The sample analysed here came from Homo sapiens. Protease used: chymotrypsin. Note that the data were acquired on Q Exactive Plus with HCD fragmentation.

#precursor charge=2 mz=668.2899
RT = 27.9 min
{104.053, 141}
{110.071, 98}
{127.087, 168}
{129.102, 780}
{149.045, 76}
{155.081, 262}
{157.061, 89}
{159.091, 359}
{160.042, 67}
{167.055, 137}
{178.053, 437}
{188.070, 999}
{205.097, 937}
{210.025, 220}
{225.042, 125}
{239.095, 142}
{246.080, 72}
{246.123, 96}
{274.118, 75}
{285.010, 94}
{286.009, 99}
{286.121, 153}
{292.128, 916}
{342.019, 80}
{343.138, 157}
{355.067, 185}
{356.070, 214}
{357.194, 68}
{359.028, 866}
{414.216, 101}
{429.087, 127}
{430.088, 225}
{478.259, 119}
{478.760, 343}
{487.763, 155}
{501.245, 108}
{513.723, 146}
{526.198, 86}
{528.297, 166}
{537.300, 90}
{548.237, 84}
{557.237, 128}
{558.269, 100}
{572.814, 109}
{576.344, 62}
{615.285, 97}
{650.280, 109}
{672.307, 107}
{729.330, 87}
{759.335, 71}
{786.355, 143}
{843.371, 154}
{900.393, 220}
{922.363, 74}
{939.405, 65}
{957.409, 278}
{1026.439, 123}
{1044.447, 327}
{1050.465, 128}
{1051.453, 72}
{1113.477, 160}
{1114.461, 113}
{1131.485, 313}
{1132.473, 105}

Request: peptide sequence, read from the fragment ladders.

Since the precursor at m/z 668.2899 has charge 2+, its neutral mass is 1334.565 Da.

y ladder as read from the C-terminus, with water plus a proton (19.018) as the base:
y1 205.097: +186.079 = W
y2 292.128: +87.031 = S
y 922.363: +630.235 = a gap of unknown composition
y 1050.465: +128.102 = K
Mass difference, last y ion to MH+: 285.11 = a gap of unknown composition

b series, reading in from the N-terminus, initial value a proton (1.007):
b2 155.081: +154.074 = a gap that could be G + P
b3 286.121: +131.040 = M
b4 414.216: +128.095 = K
b5 501.245: +87.029 = S
b6 558.269: +57.024 = G
b7 615.285: +57.016 = G
b8 672.307: +57.022 = G
b9 729.330: +57.023 = G
b10 786.355: +57.025 = G
b11 843.371: +57.016 = G
b12 900.393: +57.022 = G
b13 957.409: +57.016 = G
b14 1044.447: +87.038 = S
b15 1131.485: +87.038 = S
The last b ion falls 186.08 short of MH+ minus water, which corresponds to W

Reading, N- to C-terminus: [154.074]MKSGGGGGGGGSSW (unresolved stretches are given as masses).

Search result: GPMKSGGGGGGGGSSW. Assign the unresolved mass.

GP accounts for the 154.074 gap (calc. 154.074).
The whole peptide comes to 1334.567 Da, against 1334.565 measured.

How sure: confident, 99%
Labelled peaks:
205.097,y1
292.128,y2
159.091,Imm-W
1044.447,b14
1131.485,b15
957.409,b13
155.081,b2
900.393,b12
127.087,a2
1113.477,b15-H2O
843.371,b11
286.121,b3
513.723,b14-H2O²⁺
786.355,b10
104.053,Imm-M
557.237,b15-H2O²⁺
1050.465,y13
1026.439,b14-H2O
1114.461,b15-NH3
501.245,b5
672.307,b8
414.216,b4
558.269,b6
615.285,b7
729.330,b9
274.118,y2-H2O
922.363,y12
357.194,int PMK
939.405,b13-H2O